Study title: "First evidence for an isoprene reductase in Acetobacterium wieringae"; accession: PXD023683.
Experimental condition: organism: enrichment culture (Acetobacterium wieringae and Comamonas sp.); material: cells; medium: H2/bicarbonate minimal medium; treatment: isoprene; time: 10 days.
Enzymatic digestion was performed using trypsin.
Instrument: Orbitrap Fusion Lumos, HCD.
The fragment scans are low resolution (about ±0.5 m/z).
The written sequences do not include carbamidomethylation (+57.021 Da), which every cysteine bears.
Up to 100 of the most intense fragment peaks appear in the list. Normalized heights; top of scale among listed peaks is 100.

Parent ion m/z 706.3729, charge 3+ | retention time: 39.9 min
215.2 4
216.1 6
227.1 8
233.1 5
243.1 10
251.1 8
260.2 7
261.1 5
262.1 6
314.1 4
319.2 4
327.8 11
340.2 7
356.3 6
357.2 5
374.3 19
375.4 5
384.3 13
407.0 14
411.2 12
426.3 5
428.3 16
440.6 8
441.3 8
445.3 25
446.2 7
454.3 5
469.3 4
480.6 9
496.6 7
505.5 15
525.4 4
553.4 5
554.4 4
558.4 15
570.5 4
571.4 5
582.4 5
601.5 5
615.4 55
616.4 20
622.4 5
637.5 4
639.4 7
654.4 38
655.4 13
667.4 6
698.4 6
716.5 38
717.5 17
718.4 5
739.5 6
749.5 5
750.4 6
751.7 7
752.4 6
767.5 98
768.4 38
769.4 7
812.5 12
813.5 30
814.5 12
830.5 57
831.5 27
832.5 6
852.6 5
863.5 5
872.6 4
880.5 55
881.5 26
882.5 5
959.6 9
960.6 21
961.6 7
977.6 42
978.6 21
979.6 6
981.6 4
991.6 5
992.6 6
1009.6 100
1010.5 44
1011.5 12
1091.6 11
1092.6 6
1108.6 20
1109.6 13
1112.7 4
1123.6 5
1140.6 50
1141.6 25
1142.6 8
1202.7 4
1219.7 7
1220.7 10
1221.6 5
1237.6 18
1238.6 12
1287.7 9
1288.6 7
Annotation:
m/z 260.2: y2
m/z 374.3: y3
m/z 445.3: y4
m/z 558.4: y5
m/z 615.4: y6
m/z 716.5: y7
m/z 830.5: y8
m/z 977.6: y9
m/z 1108.6: y10
m/z 1237.6: y11
m/z 428.3: b4
m/z 525.4: b5
m/z 654.4: b6
m/z 327.8: b6²⁺
m/z 767.5: b7
m/z 384.3: b7²⁺
m/z 880.5: b8
m/z 1009.6: b9
m/z 505.5: b9²⁺
m/z 1140.6: b10
m/z 1287.7: b11
m/z 872.6: b16²⁺
m/z 243.1: y2-NH3
m/z 356.3: y3-H2O
m/z 812.5: y8-H2O
m/z 813.5: y8-NH3
m/z 960.6: y9-NH3
m/z 480.6: y9-H2O²⁺
m/z 1091.6: y10-NH3
m/z 1219.7: y11-H2O
m/z 1220.7: y11-NH3
m/z 411.2: b4-NH3
m/z 749.5: b7-H2O
m/z 750.4: b7-NH3
m/z 991.6: b9-H2O
m/z 992.6: b9-NH3
m/z 1123.6: b10-NH3
m/z 739.5: a7
m/z 852.6: a8
m/z 375.4: y3+i
m/z 446.2: y4+i
m/z 616.4: y6+i
m/z 655.4: b6+i
m/z 717.5: y7+i
m/z 768.4: b7+i
m/z 814.5: y8-NH3+i
m/z 831.5: y8+i
m/z 881.5: b8+i
m/z 961.6: y9-NH3+i
m/z 978.6: y9+i
m/z 1010.5: b9+i
m/z 1092.6: y10-NH3+i
m/z 1109.6: y10+i
m/z 1141.6: b10+i
m/z 1221.6: y11-NH3+i
m/z 1238.6: y11+i
m/z 1288.6: b11+i
Suggested sequence: KGQNPELIEMFNTGLANLK [99%]
Modifications: none | Chemical formula: C93H153N25O29S | Theoretical neutral mass: 2116.0987 Da | Error: -0.9 ppm | Backbone bonds with an ion: 14 of 18 | Stretches of unproven order: K1-N4, L18-K19